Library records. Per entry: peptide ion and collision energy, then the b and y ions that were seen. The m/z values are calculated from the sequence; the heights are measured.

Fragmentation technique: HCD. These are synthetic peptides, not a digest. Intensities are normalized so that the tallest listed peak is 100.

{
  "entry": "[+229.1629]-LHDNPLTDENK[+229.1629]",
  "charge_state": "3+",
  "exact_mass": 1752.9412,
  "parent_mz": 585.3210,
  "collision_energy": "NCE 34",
  "peaks": [[240.660,2,"b2++"],[298.174,8,"b3++"],[343.254,3,"b1"],[355.195,100,"b4++"],[376.276,15,"y1"],[403.722,54,"b5++"],[460.264,5,"b6++"],[480.313,5,"b2"],[490.319,25,"y2"],[510.787,2,"b7++"],[523.290,7,"y7++"],[568.301,4,"b8++"],[595.340,13,"b3"],[619.361,20,"y3"],[709.383,38,"b4"],[734.388,30,"y4"],[835.436,50,"y5"],[919.520,2,"b6"],[948.520,6,"y6"],[1045.573,2,"y7"]]
}

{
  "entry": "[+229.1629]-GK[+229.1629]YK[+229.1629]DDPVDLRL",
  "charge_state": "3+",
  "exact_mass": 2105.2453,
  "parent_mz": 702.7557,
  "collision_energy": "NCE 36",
  "peaks": [[132.102,1,"y1"],[288.203,39,"y2"],[401.287,85,"y3"],[516.314,2,"y4"],[582.889,3,"b4++"],[640.403,25,"b5++"],[644.450,2,"b2"],[650.377,1,"y9++"],[697.916,100,"b6++"],[712.435,48,"y6"],[795.977,2,"b8++"],[827.462,5,"y7"],[853.490,44,"b9++"],[910.032,2,"b10++"],[910.538,2,"y11++"]]
}

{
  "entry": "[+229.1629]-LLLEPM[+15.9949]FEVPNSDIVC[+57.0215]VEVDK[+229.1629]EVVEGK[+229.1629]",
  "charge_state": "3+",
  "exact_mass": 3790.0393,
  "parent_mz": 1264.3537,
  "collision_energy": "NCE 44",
  "peaks": [[343.254,85,"b1"],[376.276,15,"y1"],[433.297,27,"y2"],[456.338,100,"b2"],[562.340,16,"y3"],[569.422,62,"b3"],[623.892,11,"y7++"],[661.408,14,"y4"],[681.406,2,"y8++"],[698.465,98,"b4"],[730.940,2,"y9++"],[760.477,10,"y5"],[795.518,7,"b5"],[889.519,7,"y6"],[925.011,3,"y12++"],[942.553,6,"b6"],[974.545,2,"y13++"],[1031.087,2,"y14++"],[1088.600,3,"y15++"],[1089.622,5,"b7"],[1218.664,4,"b8"],[1237.664,3,"y18++"],[1246.777,12,"y7"],[1317.733,3,"b9"],[1361.804,5,"y8"],[1460.872,3,"y9"],[1589.915,2,"y10"],[1849.014,2,"y12"]]
}

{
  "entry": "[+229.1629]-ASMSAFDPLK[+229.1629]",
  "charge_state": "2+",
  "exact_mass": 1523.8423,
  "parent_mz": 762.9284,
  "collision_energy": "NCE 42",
  "peaks": [[301.207,31,"b1"],[376.276,62,"y1"],[388.239,34,"b2"],[489.360,11,"y2"],[519.280,20,"b3"],[586.413,100,"y3"],[606.312,34,"b4"],[677.349,25,"b5"],[701.440,5,"y4"],[824.417,9,"b6"],[848.508,2,"y5"],[939.444,46,"b7"],[1006.577,2,"y7"],[1149.581,1,"b9"]]
}

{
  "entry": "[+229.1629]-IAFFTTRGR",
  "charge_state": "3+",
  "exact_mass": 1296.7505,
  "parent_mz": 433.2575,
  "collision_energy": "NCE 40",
  "peaks": [[175.119,18,"y1"],[194.624,3,"y3++"],[232.140,19,"y2"],[245.148,5,"y4++"],[295.672,4,"y5++"],[343.254,35,"b1"],[369.206,6,"y6++"],[388.242,2,"y3"],[414.291,100,"b2"],[442.741,9,"y7++"],[478.259,34,"y8++"],[489.289,4,"y4"],[533.816,2,"b7++"],[561.360,69,"b3"],[590.337,7,"y5"],[708.428,10,"b4"],[737.405,5,"y6"],[809.476,2,"b5"],[884.474,2,"y7"],[955.511,4,"y8"]]
}

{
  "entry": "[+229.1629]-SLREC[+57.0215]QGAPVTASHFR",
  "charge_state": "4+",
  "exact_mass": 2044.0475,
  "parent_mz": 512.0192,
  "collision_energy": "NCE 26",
  "peaks": [[175.119,6,"y1"],[230.127,6,"y3++"],[273.643,8,"y4++"],[309.161,8,"y5++"],[322.187,6,"y2"],[359.685,14,"y6++"],[444.216,3,"y12+++"],[457.746,8,"y8++"],[459.246,11,"y3"],[530.774,17,"b7++"],[546.278,25,"y4"],[566.293,100,"b8++"],[575.296,3,"b14+++"],[614.819,3,"b9++"],[617.315,25,"y5"],[664.353,42,"b10++"],[714.877,17,"b11++"],[718.363,31,"y6"],[750.396,6,"b12++"],[793.912,3,"b13++"],[817.432,3,"y7"],[914.484,3,"y8"]]
}

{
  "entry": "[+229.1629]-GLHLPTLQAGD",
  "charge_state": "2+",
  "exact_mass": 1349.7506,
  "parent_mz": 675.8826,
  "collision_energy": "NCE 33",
  "peaks": [[134.045,4,"y1"],[191.066,11,"y2"],[262.103,3,"y3"],[287.192,3,"b1"],[374.239,13,"b5++"],[390.162,5,"y4"],[400.276,11,"b2"],[424.763,52,"b6++"],[481.305,20,"b7++"],[537.335,70,"b3"],[545.335,56,"b8++"],[580.853,18,"b9++"],[609.364,6,"b10++"],[650.419,100,"b4"],[701.346,17,"y7"],[848.519,8,"b6"],[961.603,8,"b7"]]
}

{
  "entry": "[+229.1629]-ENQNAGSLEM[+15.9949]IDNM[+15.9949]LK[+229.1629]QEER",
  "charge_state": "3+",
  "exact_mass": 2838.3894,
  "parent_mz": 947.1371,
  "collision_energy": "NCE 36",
  "peaks": [[175.119,90,"y1"],[304.162,100,"y2"],[359.213,70,"b1"],[433.204,20,"y3"],[459.764,10,"y5++"],[473.256,40,"b2"],[516.306,20,"y6++"],[561.263,40,"y4"],[601.314,70,"b3"],[646.845,90,"y8++"],[715.357,90,"b4"],[786.394,80,"b5"],[843.416,50,"b6"],[918.521,40,"y5"],[930.448,100,"b7"],[1031.605,20,"y6"],[1043.532,60,"b8"],[1172.574,90,"b9"],[1268.625,30,"b18++"],[1292.683,20,"y8"],[1547.721,20,"b12"]]
}

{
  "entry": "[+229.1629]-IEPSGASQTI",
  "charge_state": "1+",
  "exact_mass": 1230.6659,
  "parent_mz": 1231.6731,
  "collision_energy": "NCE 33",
  "peaks": [[233.150,1,"y2"],[343.254,35,"b1"],[361.208,2,"y3"],[472.297,100,"b2"],[569.350,7,"b3"],[656.382,16,"b4"],[713.403,18,"b5"],[760.384,28,"y8"],[784.440,27,"b6"],[871.472,18,"b7"],[889.426,6,"y9"],[999.531,20,"b8"],[1100.578,13,"b9"]]
}

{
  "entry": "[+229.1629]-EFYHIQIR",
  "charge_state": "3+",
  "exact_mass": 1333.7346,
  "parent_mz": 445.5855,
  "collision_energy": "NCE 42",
  "peaks": [[175.119,39,"y1"],[288.203,11,"y2"],[333.706,7,"y5++"],[359.213,100,"b1"],[403.705,3,"b4++"],[416.262,36,"y3"],[506.281,92,"b2"],[529.346,48,"y4"],[666.405,13,"y5"],[669.345,41,"b3"],[806.403,3,"b4"],[829.468,2,"y6"]]
}

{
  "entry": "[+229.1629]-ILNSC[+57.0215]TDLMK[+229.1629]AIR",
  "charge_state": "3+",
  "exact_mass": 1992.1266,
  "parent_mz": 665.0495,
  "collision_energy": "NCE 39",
  "peaks": [[175.119,52,"y1"],[288.203,6,"y2"],[343.254,45,"b1"],[358.753,2,"y4++"],[359.240,5,"y3"],[424.273,4,"y5++"],[456.338,25,"b2"],[480.815,100,"y6++"],[538.328,5,"y7++"],[570.381,23,"b3"],[588.852,5,"y8++"],[657.413,13,"b4"],[668.868,3,"y9++"],[712.384,9,"y10++"],[716.498,4,"y4"],[769.405,14,"y11++"],[817.444,11,"b5"],[817.954,20,"b10++"],[825.947,42,"y12++"],[847.539,8,"y5"],[853.473,14,"b11++"],[910.015,22,"b12++"],[960.623,5,"y6"],[1033.519,29,"b7"],[1075.650,4,"y7"],[1146.603,3,"b8"],[1176.697,5,"y8"],[1336.728,2,"y9"]]
}

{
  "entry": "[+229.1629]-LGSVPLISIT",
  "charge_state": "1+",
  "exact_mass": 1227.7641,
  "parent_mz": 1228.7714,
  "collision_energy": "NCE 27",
  "peaks": [[343.254,5,"b1"],[400.276,2,"b2"],[487.308,13,"b3"],[586.376,100,"b4"],[643.403,18,"y6"],[683.429,3,"b5"],[742.471,2,"y7"],[796.513,27,"b6"],[886.524,1,"y9"],[909.597,58,"b7"],[996.629,25,"b8"],[1109.713,30,"b9"]]
}

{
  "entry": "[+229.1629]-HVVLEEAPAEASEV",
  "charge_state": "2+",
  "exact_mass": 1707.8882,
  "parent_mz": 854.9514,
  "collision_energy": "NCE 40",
  "peaks": [[118.086,3,"y1"],[247.129,2,"y2"],[334.161,2,"y3"],[367.229,60,"b1"],[466.298,86,"b2"],[504.290,16,"b7++"],[552.816,3,"b8++"],[565.366,100,"b3"],[678.450,52,"b4"],[702.330,2,"y7"],[807.493,58,"b5"],[936.535,73,"b6"],[1007.572,52,"b7"],[1175.662,3,"b9"],[1304.705,1,"b10"]]
}

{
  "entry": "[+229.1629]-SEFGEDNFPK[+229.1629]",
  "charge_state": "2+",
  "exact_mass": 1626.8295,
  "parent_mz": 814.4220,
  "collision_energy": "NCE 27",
  "peaks": [[317.202,12,"b1"],[376.276,9,"y1"],[446.245,33,"b2"],[473.328,100,"y2"],[593.313,17,"b3"],[620.397,13,"y3"],[650.335,8,"b4"],[734.440,54,"y4"],[779.377,16,"b5"],[849.467,13,"y5"],[894.404,58,"b6"],[978.509,2,"y6"],[1008.447,19,"b7"],[1035.531,10,"y7"],[1155.516,30,"b8"],[1182.599,11,"y8"],[1311.642,4,"y9"]]
}